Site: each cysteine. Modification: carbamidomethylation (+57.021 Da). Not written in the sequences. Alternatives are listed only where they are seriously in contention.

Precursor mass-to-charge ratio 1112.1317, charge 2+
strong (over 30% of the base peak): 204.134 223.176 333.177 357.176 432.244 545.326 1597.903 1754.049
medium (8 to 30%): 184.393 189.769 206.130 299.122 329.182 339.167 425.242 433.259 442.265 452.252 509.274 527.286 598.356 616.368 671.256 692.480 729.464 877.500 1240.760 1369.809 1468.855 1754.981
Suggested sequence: EGGLLGVEVEGNKIVLALVEGK [high]
Calculated mass: 2222.2522 Da
Backbone bonds with an ion: 13 of 21
Protein: Rieske (2Fe-2S) domain protein (NVIE_028840, A0A060HKW5)
Position in protein: 19-40
Protein's organism: Nitrososphaera viennensis
Precursor neutral mass: 2222.249 Da
Fragment matches: y2 204.13, a4 329.18, y3 333.18, b4-H2O 339.17, b4 357.18, y4 432.24, b5-H2O 452.25, b6-H2O 509.27, b6 527.29, y5 545.33, y6-H2O 598.36, y6 616.37, y7 729.46, y17^2 877.50, y12 1240.76, y13 1369.81, y14 1468.86, y15 1597.90

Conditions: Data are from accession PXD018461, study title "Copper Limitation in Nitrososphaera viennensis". Organism(s): Nitrososphaera viennensis EN76. Sample details: strain: EN76; material: cells; treatment: copper limitation (TETA chelator); time: 13 days; extract: TRIzol protein extract. Protease used: trypsin. The experiment used Q Exactive Plus as its mass spectrometer. Multiply charged fragments may be listed at their singly charged m/z, since the data were charge-deconvoluted.